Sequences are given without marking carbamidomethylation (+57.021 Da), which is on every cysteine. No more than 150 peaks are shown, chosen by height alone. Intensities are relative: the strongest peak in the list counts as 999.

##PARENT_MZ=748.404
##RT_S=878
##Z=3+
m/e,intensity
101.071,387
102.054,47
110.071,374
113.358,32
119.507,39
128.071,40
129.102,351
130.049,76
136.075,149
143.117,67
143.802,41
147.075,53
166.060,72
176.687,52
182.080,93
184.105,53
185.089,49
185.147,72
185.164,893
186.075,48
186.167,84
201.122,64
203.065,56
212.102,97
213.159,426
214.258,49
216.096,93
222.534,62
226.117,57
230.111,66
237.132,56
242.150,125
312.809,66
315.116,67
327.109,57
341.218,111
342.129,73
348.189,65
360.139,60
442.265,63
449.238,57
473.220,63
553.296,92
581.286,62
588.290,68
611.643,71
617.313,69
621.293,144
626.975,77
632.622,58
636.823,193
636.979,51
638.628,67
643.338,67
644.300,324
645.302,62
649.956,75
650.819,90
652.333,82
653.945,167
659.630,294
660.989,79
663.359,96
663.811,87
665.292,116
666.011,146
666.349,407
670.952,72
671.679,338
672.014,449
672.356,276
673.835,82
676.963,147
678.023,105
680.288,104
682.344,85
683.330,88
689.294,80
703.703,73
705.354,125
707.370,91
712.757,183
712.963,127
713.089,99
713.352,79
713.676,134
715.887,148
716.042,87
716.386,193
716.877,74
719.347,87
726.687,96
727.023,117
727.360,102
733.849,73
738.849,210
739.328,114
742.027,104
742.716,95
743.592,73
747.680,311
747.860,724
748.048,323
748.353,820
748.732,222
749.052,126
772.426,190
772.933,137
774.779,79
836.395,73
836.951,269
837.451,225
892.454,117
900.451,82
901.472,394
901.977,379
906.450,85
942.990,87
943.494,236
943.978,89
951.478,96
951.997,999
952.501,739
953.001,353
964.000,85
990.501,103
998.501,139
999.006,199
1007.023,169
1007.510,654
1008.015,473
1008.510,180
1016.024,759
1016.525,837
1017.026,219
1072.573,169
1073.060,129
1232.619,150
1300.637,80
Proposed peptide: VLQTEELVVNKQQRETKNS
Reliability: very high
Other possibilities: nothing close
Modifications: none
Share of listed intensity explained: 47%
Bond coverage: 12 of 18
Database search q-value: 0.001
Protein match: Semenogelin-2 (SEMG2, Q02383)
Position in protein: 195-213
Protein's organism: Homo sapiens
Cleavage: one end was not made by the enzyme
Peak annotations:
  348.189 y3 +KNS
  449.238 y4 +T
  990.501 y8
  1232.619 y10 +NK
  666.349 y11^2+ +V
  715.887 y12^2+ +V
  772.426 y13^2+ +L
  836.951 y14^2+ +E
  901.472 y15^2+ +E
  951.997 y16^2+ +T
  1016.024 y17^2+ +Q
  1072.573 y18^2+ +L
  213.159 b2 +VL
  341.218 b3 +Q
  442.265 b4 +T
  203.065 y2-17
  707.370 y12-17^2+
  942.990 y16-18^2+
  1007.023 y17-18^2+
  1007.510 y17-17^2+
  553.296 b5-18
  682.344 b6-18
  683.330 b6-17
  185.164 a2
  212.102 internal-QT-18
  230.111 internal-QT
  242.150 internal-LQ
  342.129 internal-TEE-18
  360.139 internal-TEE
  473.220 internal-TEEL
  101.071 imm(Q)
  102.054 imm(E)
  186.167 a2 M+1
  716.386 y12^2+ M+1
  772.933 y13^2+ M+1
  837.451 y14^2+ M+1
  901.977 y15^2+ M+1
  952.501 y16^2+ M+1
  953.001 y16^2+ M+2
  1008.015 y17-17^2+ M+1
  1008.510 y17-17^2+ M+2
  1016.525 y17^2+ M+1
  1017.026 y17^2+ M+2

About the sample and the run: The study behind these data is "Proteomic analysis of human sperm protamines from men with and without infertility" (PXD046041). Taxonomy: Homo sapiens. Conditions of this sample: material: sperm; extract: acid-extracted protamines, gel bands of protamine 1 and 2. Proteins were digested with chymotrypsin. Acquired on Orbitrap Fusion Lumos.